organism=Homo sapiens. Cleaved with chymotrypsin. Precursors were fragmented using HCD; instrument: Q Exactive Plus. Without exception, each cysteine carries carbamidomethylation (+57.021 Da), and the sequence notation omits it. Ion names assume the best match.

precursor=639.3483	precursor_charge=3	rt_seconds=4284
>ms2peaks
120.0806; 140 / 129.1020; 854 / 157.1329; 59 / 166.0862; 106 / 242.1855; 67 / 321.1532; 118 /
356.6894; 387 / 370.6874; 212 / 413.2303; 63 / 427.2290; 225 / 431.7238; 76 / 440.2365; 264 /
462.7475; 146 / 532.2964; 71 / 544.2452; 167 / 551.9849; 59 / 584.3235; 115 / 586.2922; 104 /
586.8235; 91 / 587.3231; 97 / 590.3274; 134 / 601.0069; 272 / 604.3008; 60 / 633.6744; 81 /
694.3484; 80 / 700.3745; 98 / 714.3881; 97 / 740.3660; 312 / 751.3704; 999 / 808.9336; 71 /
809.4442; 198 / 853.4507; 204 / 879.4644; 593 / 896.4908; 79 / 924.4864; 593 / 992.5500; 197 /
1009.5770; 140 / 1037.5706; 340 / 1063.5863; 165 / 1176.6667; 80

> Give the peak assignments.
166.0862 -> y1, 694.3484 -> y6, 751.3704 -> y7, 879.4644 -> y8, 440.2365 -> y8^2, 992.5500 -> y9, 1063.5863 -> y10, 532.2964 -> y10^2, 1176.6667 -> y11, 601.0069 -> y17^3, 544.2452 -> b5, 321.1532 -> b6^2, 740.3660 -> b7, 370.6874 -> b7^2, 853.4507 -> b8, 427.2290 -> b8^2, 924.4864 -> b9, 462.7475 -> b9^2, 1037.5706 -> b10, 431.7238 -> y8-NH3^2, 896.4908 -> a9, 1009.5770 -> a10, 633.6744 -> parent-NH3^3, 242.1855 -> internal IK, 120.0806 -> F immonium

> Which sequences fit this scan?
* DGSRQPVLAIKGARVSDF	0.99